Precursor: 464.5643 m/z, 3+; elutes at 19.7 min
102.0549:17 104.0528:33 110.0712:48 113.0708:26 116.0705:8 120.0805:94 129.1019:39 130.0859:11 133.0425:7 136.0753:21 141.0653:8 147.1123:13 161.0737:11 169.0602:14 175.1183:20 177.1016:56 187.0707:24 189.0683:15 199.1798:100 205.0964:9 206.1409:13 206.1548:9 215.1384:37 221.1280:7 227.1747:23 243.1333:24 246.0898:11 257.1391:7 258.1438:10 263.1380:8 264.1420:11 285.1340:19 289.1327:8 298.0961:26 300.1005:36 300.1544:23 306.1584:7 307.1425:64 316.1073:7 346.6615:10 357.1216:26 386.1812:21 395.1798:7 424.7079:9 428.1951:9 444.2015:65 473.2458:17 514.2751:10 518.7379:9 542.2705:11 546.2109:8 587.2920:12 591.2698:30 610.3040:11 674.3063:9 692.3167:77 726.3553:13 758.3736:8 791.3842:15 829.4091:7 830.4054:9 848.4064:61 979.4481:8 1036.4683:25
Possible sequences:
1. ILEGMGVTFHC[Carbamidomethyl]K (firm, 99%)
Chemical formula: C61H98N16O17S2; Error: -1.9 ppm; Explained intensity: 73%; Bonds covered: 10 of 11; Species: Mus musculus
Ion assignments:
102.0549 17 Imm-E
104.0528 33 Imm-M
110.0712 48 Imm-H
113.0708 26 unassigned
116.0705 8 unassigned
120.0805 94 Imm-F
129.1019 39 y1-H2O
130.0859 11 y1-NH3
133.0425 7 Imm-C(cam)
136.0753 21 unassigned
141.0653 8 unassigned
147.1123 13 y1
161.0737 11 int(GM-CO)
169.0602 14 int(EG-H2O)
175.1183 20 unassigned
177.1016 56 unassigned
187.0707 24 int(EG)
189.0683 15 int(GM)
199.1798 100 a2
205.0964 9 unassigned
206.1409 13 unassigned
206.1548 9 unassigned
215.1384 37 int(LE-CO)
221.1280 7 unassigned
227.1747 23 b2
243.1333 24 int(LE)
246.0898 11 int(GMG)
257.1391 7 int(FH-CO)
258.1438 10 int(GVT)
263.1380 8 unassigned
264.1420 11 unassigned
285.1340 19 int(FH)
289.1327 8 y2-H2O
298.0961 26 int(HC[Carbamidomethyl])
300.1005 36 unassigned
300.1544 23 int(LEG)
306.1584 7 unassigned
307.1425 64 y2
316.1073 7 unassigned
346.6615 10 y5 2+
357.1216 26 unassigned
386.1812 21 int(TFH)
395.1798 7 unassigned
424.7079 9 y7 2+
428.1951 9 unassigned
444.2015 65 y3
473.2458 17 unassigned
514.2751 10 unassigned
518.7379 9 y9 2+
542.2705 11 unassigned
546.2109 8 int(TFHC[Carbamidomethyl])
587.2920 12 unassigned
591.2698 30 y4
610.3040 11 unassigned
674.3063 9 y5-H2O
692.3167 77 y5
726.3553 13 unassigned
758.3736 8 unassigned
791.3842 15 y6
829.4091 7 unassigned
830.4054 9 unassigned
848.4064 61 y7
979.4481 8 y8
1036.4683 25 y9

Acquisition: The sample originates from Mus musculus. Conditions of this sample: treatment: anti-MCCA antibody pull-down. Proteolysis: trypsin. Fragmentation was carried out by HCD, with Q Exactive as the instrument.